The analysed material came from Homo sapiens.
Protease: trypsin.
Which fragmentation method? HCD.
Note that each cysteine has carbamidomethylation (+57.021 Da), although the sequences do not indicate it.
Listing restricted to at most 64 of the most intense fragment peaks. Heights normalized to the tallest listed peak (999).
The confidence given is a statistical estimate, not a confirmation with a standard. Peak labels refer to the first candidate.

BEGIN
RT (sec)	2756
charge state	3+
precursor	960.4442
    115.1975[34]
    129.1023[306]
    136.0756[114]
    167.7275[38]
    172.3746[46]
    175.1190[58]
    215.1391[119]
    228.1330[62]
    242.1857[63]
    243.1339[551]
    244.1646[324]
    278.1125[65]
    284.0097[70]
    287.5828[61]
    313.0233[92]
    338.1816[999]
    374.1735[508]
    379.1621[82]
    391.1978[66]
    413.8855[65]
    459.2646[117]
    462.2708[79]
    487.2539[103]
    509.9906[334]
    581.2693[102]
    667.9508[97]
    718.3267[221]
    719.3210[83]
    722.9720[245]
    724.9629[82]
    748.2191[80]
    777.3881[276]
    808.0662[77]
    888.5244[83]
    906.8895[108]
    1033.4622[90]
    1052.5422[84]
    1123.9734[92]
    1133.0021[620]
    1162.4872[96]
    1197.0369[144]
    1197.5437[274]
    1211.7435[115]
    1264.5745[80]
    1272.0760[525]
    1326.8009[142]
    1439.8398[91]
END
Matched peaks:
y1 175.1190
y2 338.1816
y4 581.2693
y5 718.3267
y7 1033.4622
y8 1162.4872
y17(2+) 1133.0021
y18(2+) 1197.0369
b2 243.1339
b3 374.1735
b4 487.2539
y17-18(2+) 1123.9734
b9-17 1052.5422
a2 215.1391
a4 459.2646
NL internal 228.1330
IK internal 242.1857
immonium Y 136.0756
y18(2+) M+1 1197.5437
First choice: LEMIKPEEVNLEEYEEWHQDYR (prob. 90%)
Mods: none | Molecular formula: C128H187N31O43S | Mass error: -0.4 ppm | Intensity explained: 54% | Bonds covered: 10 of 21 | Measured neutral mass: 2878.311 Da